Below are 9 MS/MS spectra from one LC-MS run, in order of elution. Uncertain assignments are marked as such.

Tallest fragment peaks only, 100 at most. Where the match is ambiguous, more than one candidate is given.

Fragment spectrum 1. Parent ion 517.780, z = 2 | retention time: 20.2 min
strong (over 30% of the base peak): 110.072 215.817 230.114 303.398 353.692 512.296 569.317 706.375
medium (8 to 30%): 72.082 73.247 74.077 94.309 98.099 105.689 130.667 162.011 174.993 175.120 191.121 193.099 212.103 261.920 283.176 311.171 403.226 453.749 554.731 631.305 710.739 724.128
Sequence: GATVHGHSLR (high, 95%)
Precursor neutral mass: 1033.545 Da
Explained peaks: 72.082 = imm. V; 110.072 = imm. H; 175.120 = y1; 212.103 = b3-H2O; 230.114 = b3; 311.171 = b4-H2O; 353.692 = y6++; 403.226 = y7++; 453.749 = y8++; 512.296 = y4; 569.317 = y5; 706.375 = y6

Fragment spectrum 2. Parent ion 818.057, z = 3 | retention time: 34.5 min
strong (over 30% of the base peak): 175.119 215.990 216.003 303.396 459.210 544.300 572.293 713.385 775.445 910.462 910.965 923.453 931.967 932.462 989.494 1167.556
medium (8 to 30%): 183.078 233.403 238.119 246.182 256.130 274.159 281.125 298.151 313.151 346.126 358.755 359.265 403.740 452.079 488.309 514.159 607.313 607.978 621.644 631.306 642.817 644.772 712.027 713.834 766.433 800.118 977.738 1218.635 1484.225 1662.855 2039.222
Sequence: none found
Precursor neutral mass: 2451.149 Da

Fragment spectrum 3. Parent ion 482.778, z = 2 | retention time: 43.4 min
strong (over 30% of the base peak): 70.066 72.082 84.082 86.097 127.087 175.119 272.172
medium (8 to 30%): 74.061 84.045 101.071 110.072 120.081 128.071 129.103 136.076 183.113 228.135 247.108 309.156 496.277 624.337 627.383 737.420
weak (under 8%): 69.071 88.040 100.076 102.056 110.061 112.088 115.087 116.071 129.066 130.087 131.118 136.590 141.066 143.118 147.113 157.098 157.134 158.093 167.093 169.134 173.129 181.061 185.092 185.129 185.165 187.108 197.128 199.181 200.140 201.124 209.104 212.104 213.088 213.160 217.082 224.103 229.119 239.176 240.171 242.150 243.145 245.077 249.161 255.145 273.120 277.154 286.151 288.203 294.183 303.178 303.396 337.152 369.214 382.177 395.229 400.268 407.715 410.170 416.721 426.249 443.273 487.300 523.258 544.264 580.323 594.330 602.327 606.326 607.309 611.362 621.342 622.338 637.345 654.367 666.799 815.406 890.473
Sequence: AGVIQTTFK (very high, 99%)
Precursor neutral mass: 963.541 Da
Explained peaks: 72.082 = imm. V; 74.061 = imm. T; 84.045 = imm. Q-NH3; 84.082 = imm. K-NH3; 86.097 = imm. L/I; 101.071 = a2; 120.081 = imm. F; 129.066 = b2; 129.103 = y1-H2O; 130.087 = y1-NH3; 147.113 = y1; 200.140 = a3; 228.135 = b3; 277.154 = y2-NH3; 294.183 = y2; 369.214 = y6++; 395.229 = y3; 496.277 = y4; 606.326 = y5-H2O; 607.309 = y5-NH3; 624.337 = y5; 737.420 = y6

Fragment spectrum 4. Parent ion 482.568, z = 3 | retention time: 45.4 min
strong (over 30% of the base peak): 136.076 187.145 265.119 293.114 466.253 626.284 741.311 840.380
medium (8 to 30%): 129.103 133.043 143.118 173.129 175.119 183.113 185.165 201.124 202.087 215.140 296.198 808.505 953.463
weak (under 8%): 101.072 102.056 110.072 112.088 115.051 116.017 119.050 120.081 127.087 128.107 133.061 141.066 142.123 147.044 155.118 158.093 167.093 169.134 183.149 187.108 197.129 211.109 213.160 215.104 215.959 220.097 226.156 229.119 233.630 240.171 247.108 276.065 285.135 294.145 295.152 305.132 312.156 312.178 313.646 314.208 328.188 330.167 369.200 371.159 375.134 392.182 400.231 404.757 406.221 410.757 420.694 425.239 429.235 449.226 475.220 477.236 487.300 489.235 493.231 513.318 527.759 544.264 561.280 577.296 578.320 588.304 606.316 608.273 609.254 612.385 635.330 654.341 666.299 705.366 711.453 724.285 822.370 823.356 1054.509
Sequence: YEVTIVDC(cam)PGHR (very high, 99%)
Precursor neutral mass: 1444.682 Da
Explained peaks: 102.056 = imm. E; 110.072 = imm. H; 112.088 = imm. R-NH3; 133.043 = imm. C(cam); 136.076 = imm. Y; 158.093 = y1-NH3; 173.129 = VT-CO internal; 175.119 = y1; 183.113 = VT-H2O internal; 185.165 = IV-CO internal; 187.108 = VD-CO internal; 187.145 = TI-CO internal; 197.129 = TI-H2O internal; 201.124 = VT internal; 211.109 = EV-H2O internal; 213.160 = IV internal; 215.104 = VD internal; 215.140 = TI internal; 229.119 = EV internal; 233.630 = y4++; 265.119 = a2; 276.065 = DC(cam) internal; 293.114 = b2; 295.152 = y2-NH3; 296.198 = VTI-H2O internal; 305.132 = y5-NH3++; 312.156 = EVT-H2O internal; 312.178 = y2; 313.646 = y5++; 314.208 = VTI internal; 328.188 = IVD internal; 330.167 = EVT internal; 369.200 = y3; 371.159 = y6++; 375.134 = VDC(cam) internal; 392.182 = b3; 420.694 = y7++; 429.235 = TIVD internal; 449.226 = y4-NH3; 466.253 = y4; 475.220 = b4-H2O; 477.236 = y8++; 493.231 = b4; 527.759 = y9++; 577.296 = y10++; 578.320 = a5; 588.304 = b5-H2O; 606.316 = b5; 609.254 = y5-NH3; 626.284 = y5; 724.285 = y6-NH3; 741.311 = y6; 822.370 = y7-H2O; 823.356 = y7-NH3; 840.380 = y7; 953.463 = y8; 1054.509 = y9

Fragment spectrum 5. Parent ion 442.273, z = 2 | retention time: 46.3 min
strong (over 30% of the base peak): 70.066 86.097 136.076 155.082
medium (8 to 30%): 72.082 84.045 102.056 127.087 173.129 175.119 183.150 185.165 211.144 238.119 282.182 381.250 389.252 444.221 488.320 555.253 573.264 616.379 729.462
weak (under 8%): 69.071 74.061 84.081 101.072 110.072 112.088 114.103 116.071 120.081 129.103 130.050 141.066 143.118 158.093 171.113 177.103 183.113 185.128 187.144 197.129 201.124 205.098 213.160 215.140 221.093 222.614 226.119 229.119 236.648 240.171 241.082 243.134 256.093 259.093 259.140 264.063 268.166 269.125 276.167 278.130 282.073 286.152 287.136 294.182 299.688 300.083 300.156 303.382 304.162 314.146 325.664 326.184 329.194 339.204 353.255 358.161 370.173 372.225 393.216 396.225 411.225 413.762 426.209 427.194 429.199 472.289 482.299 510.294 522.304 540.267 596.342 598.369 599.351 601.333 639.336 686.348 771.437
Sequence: GPIQVLTR (very high, 99%)
Precursor neutral mass: 882.531 Da
Explained peaks: 70.066 = imm. P; 72.082 = imm. V; 74.061 = imm. T; 84.045 = imm. Q-NH3; 86.097 = imm. L/I; 101.072 = imm. Q; 112.088 = imm. R-NH3; 127.087 = a2; 155.082 = b2; 158.093 = y1-NH3; 175.119 = y1; 183.150 = PI-CO internal; 185.165 = VL-CO internal; 187.144 = LT-CO internal; 197.129 = LT-H2O internal; 211.144 = PI internal; 213.160 = VL internal; 215.140 = LT internal; 240.171 = a3; 259.140 = y2-NH3; 268.166 = b3; 276.167 = y2; 299.688 = y5-H2O++; 339.204 = PIQ internal; 372.225 = y3-NH3; 389.252 = y3; 396.225 = b4; 413.762 = y7++; 488.320 = y4; 598.369 = y5-H2O; 599.351 = y5-NH3; 616.379 = y5; 729.462 = y6

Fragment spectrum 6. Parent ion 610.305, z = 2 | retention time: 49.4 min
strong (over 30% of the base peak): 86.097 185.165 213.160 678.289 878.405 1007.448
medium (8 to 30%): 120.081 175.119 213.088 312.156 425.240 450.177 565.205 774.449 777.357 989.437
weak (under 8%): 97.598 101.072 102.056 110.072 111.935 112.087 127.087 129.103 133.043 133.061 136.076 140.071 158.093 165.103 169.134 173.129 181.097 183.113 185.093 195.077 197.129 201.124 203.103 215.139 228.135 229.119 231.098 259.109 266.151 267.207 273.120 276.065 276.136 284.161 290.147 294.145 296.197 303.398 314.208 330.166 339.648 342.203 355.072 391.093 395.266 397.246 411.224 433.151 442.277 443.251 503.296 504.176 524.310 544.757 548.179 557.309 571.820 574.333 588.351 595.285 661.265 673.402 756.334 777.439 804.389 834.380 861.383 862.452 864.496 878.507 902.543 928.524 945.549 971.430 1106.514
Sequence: LVETVLDC(cam)DR (very high, 99%)
Precursor neutral mass: 1218.595 Da
Explained peaks: 86.097 = imm. L/I; 102.056 = imm. E; 112.087 = imm. R-NH3; 133.043 = imm. C(cam); 158.093 = y1-NH3; 173.129 = TV-CO internal; 175.119 = y1; 183.113 = TV-H2O internal; 185.165 = a2; 201.124 = TV internal; 203.103 = ET-CO internal; 213.088 = ET-H2O internal; 213.160 = b2; 229.119 = VE internal; 231.098 = ET internal; 273.120 = y2-NH3; 276.065 = DC(cam) internal; 290.147 = y2; 312.156 = VET-H2O internal; 314.208 = a3; 330.166 = VET internal; 339.648 = y5++; 342.203 = b3; 391.093 = DC(cam)D internal; 425.240 = b4-H2O; 433.151 = y3-NH3; 443.251 = b4; 450.177 = y3; 504.176 = LDC(cam)D internal; 524.310 = b5-H2O; 544.757 = y9-H2O++; 548.179 = y4-NH3; 565.205 = y4; 661.265 = y5-NH3; 678.289 = y5; 777.357 = y6; 861.383 = y7-NH3; 878.405 = y7; 989.437 = y8-H2O; 1007.448 = y8; 1106.514 = y9

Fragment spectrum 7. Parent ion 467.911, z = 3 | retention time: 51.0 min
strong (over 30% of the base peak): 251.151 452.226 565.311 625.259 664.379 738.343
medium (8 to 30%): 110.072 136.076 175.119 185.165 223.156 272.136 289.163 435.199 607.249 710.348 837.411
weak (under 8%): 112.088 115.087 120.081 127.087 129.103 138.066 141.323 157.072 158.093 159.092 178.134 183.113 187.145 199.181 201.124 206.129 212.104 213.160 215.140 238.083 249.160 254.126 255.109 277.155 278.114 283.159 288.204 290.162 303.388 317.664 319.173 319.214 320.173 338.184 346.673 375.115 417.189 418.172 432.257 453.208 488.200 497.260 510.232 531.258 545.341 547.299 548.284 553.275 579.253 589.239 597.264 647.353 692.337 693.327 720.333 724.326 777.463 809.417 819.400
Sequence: HLSDGDIVLYNR (very high, 99%)
Precursor neutral mass: 1400.711 Da
Explained peaks: 110.072 = imm. H; 112.088 = imm. R-NH3; 136.076 = imm. Y; 158.093 = y1-NH3; 175.119 = y1; 183.113 = LS-H2O internal; 185.165 = IV-CO internal; 201.124 = LS internal; 213.160 = IV internal; 223.156 = a2; 249.160 = LY-CO internal; 251.151 = b2; 272.136 = y2-NH3; 277.155 = LY internal; 278.114 = YN internal; 283.159 = y4++; 289.163 = y2; 320.173 = b3-H2O; 338.184 = b3; 375.115 = SDGD internal; 435.199 = b4-H2O; 452.226 = y3; 453.208 = b4; 510.232 = b5; 547.299 = y4-H2O; 548.284 = y4-NH3; 565.311 = y4; 597.264 = a6; 607.249 = b6-H2O; 625.259 = b6; 647.353 = y5-NH3; 664.379 = y5; 710.348 = a7; 720.333 = b7-H2O; 738.343 = b7; 777.463 = y6; 809.417 = a8; 819.400 = b8-H2O; 837.411 = b8

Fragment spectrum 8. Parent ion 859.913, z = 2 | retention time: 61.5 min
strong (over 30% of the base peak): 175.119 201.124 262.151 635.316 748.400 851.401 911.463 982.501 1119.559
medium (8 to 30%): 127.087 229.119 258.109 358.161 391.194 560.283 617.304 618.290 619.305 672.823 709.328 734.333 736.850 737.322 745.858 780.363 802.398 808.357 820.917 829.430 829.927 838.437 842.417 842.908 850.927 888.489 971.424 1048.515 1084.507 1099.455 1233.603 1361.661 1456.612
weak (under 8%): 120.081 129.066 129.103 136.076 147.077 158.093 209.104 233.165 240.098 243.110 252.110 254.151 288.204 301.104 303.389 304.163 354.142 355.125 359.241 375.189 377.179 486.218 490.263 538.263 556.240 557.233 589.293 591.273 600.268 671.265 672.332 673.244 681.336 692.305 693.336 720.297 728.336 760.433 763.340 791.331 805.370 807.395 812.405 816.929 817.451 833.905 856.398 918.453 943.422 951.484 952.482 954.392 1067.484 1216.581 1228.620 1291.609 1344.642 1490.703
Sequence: DIEQNHAYLPFSER (very high, 99%)
Precursor neutral mass: 1717.811 Da
Explained peaks: 120.081 = imm. F; 136.076 = imm. Y; 158.093 = y1-NH3; 175.119 = y1; 201.124 = a2; 209.104 = HA internal; 229.119 = b2; 240.098 = EQ-H2O internal; 243.110 = QN internal; 252.110 = NH internal; 258.109 = EQ internal; 304.163 = y2; 358.161 = b3; 391.194 = y3; 486.218 = b4; 538.263 = y4; 560.283 = y9++; 600.268 = b5; 617.304 = y10++; 618.290 = y5-NH3; 635.316 = y5; 672.332 = y11-H2O++; 672.823 = y11-NH3++; 681.336 = y11++; 709.328 = a6; 720.297 = b6-NH3; 736.850 = y12-H2O++; 737.322 = b6; 745.858 = y12++; 748.400 = y6; 780.363 = a7; 791.331 = b7-NH3; 802.398 = y13++; 808.357 = b7; 851.401 = parent-NH3++; 911.463 = y7; 943.422 = a8; 954.392 = b8-NH3; 971.424 = b8; 982.501 = y8; 1067.484 = b9-NH3; 1084.507 = b9; 1119.559 = y9; 1216.581 = y10-NH3; 1233.603 = y10; 1344.642 = y11-NH3; 1361.661 = y11; 1490.703 = y12

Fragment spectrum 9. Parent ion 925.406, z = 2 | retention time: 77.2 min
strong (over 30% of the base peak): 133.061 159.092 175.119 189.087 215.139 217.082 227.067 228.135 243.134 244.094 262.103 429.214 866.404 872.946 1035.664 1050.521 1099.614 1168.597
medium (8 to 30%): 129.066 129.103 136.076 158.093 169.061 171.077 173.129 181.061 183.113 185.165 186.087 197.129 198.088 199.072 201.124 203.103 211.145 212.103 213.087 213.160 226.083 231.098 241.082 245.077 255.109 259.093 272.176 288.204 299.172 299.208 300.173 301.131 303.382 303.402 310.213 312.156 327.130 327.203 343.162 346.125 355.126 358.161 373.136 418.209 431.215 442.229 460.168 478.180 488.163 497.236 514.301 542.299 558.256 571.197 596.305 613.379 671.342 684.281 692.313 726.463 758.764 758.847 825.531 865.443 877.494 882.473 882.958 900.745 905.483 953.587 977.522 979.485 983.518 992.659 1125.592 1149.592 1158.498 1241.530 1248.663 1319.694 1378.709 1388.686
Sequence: LEWLEDENETLSEEN (very high, 99%)
Precursor neutral mass: 1848.797 Da
Explained peaks: 133.061 = y1; 159.092 = imm. W; 215.139 = a2; 243.134 = b2; 244.094 = y2-H2O; 245.077 = y2-NH3; 262.103 = y2; 346.125 = SEE internal; 358.161 = LED internal; 373.136 = y3-H2O; 429.214 = b3; 431.215 = ETLS internal; 460.168 = y4-H2O; 478.180 = y4; 488.163 = EDEN internal; 514.301 = a4; 542.299 = b4; 558.256 = EWLE internal; 671.342 = b5; 692.313 = y6; 1158.498 = b9; 1241.530 = b10-H2O

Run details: The sample under study is from Methanococcus maripaludis. Cell pellets lysed in urea/thiourea, reduced with DTT, alkylated with iodoacetamide, trypsin digested, ZipTip C18 desalted; nanoLC on Acclaim PepMap C18 with label-free DDA on a Q Exactive HF via NanoMate. The protein sample was treated with trypsin for digestion. Fragmented using HCD.